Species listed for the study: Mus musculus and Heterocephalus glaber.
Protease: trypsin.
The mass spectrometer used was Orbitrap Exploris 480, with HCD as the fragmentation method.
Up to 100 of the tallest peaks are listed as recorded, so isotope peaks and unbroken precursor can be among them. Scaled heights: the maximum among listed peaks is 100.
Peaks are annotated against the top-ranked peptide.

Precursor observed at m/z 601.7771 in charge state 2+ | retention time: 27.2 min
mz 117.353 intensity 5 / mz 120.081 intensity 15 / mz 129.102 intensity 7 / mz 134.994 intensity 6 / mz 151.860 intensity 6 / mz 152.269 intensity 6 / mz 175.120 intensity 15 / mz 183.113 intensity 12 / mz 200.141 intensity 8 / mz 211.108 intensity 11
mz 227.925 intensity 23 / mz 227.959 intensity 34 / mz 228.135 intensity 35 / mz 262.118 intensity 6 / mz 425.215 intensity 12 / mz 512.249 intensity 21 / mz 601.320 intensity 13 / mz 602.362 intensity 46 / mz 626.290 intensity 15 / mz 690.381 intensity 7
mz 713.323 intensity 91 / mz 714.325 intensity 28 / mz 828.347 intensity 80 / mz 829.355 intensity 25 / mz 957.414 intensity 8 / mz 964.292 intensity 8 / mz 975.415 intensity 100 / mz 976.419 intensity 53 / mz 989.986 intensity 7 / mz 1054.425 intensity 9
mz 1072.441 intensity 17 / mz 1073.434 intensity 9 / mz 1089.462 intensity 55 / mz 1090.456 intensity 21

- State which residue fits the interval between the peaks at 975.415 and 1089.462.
  Peak-to-peak difference 114.047; matches asparagine (N), residue mass 114.043.

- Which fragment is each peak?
  - y1, 175.120
- y3, 425.215
- y4, 512.249
- y5, 626.290
- y6, 713.323
- y7, 828.347
- y8, 975.415
- y9, 1089.462
- b2, 228.135
- y8-H2O, 957.414
- y9-NH3, 1072.441
- b2-NH3, 211.108
- a2, 200.141
- internal-NF, 262.118
- imm. F, 120.081
- y6 M+1, 714.325
- y7 M+1, 829.355
- y8 M+1, 976.419
- y9 M+1, 1090.456

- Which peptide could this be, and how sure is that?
  INFDSNSSYR [secure]

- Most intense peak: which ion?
  Peak at m/z 975.415, assigned y8: the last 8 residues (FDSNSSYR), charge 1+.

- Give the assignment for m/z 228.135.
  Ion: b2. m/z: 228.135. Corresponds to the first 2 residues (IN), charge 1+.

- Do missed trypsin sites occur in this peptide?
  Missed sites: 0.